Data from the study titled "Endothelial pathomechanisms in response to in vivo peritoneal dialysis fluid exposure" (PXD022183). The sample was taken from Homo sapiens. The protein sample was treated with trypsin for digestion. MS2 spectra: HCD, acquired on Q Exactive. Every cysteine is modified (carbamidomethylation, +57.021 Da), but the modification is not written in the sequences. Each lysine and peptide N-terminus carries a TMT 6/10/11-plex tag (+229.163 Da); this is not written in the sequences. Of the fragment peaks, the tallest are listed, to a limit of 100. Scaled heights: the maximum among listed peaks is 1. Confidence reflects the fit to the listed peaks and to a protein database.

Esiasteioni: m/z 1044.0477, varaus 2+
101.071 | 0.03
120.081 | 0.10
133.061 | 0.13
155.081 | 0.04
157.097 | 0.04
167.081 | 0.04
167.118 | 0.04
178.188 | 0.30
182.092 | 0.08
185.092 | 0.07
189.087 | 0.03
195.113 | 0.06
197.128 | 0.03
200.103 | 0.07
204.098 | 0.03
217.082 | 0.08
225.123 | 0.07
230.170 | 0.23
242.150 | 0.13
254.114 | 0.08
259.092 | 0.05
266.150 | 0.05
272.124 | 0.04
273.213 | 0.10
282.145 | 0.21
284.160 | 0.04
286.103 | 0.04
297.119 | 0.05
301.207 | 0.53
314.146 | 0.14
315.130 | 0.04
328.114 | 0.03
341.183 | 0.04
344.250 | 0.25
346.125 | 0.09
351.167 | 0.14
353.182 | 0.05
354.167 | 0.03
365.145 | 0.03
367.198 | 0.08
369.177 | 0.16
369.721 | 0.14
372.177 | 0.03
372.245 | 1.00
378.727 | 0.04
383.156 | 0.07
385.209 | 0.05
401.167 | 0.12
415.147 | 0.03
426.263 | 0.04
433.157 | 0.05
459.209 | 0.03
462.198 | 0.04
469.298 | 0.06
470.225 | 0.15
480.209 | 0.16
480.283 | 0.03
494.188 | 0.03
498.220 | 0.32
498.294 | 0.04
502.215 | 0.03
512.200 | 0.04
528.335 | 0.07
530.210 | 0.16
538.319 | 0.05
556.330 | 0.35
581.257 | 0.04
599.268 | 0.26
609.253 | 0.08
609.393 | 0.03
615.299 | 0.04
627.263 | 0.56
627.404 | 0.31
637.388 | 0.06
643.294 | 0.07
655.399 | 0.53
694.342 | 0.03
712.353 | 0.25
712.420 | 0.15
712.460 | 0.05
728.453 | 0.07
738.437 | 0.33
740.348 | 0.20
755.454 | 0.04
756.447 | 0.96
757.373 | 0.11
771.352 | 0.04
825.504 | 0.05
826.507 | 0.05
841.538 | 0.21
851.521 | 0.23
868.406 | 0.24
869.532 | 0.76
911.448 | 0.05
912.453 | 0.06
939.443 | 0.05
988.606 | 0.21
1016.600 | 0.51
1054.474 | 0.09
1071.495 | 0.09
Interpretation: AAPSVTLFPPSSEELQAN
Confidence: 99%
Modified residues: only the fixed ones | Calculated monoisotopic mass: 2086.0785 Da | Backbone bonds with an ion: 10 of 17 | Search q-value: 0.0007 | Neutral mass: 2086.081 Da | Order not shown by the fragments: P9-Q16
Annotation:
immonium Q	101.071
immonium F	120.081
y1	133.061
internal-PS-CO	157.097
internal-PS-H2O	167.081
internal-PP-CO	167.118
internal-PS	185.092
internal-SE-CO	189.087
internal-PP	195.113
internal-QA	200.103
y2	204.098
internal-SE	217.082
cleaved tag	230.170
internal-LQ	242.150
internal-PSS-H2O	254.114
internal-EE	259.092
internal-PSV-H2O	266.150
internal-PSS	272.124
a1	273.213
internal-PPS	282.145
internal-PSV	284.160
b1	301.207
y3-H2O	314.146
y3-NH3	315.130
internal-SEE-H2O	328.114
a2	344.250
internal-SEE	346.125
internal-EEL-H2O	354.167
internal-PPSS	369.177
internal-EEL	372.177
b2	372.245
internal-PSVT	385.209
internal-PSSE	401.167
internal-SSEE	433.157
internal-SEEL	459.209
b3	469.298
internal-PPSSE	498.220
internal-PSVTL	498.294
a4	528.335
internal-PSSEE	530.210
b4-H2O	538.319
b4	556.330
internal-PPSSEE	627.263
a5	627.404
b5-H2O	637.388
internal-PSSEEL	643.294
b5	655.399
a6	728.453
b6-H2O	738.437
b6	756.447
a7	841.538
b7-H2O	851.521
b7	869.532
a8	988.606
b8	1016.600
y10-NH3	1054.474
y10	1071.495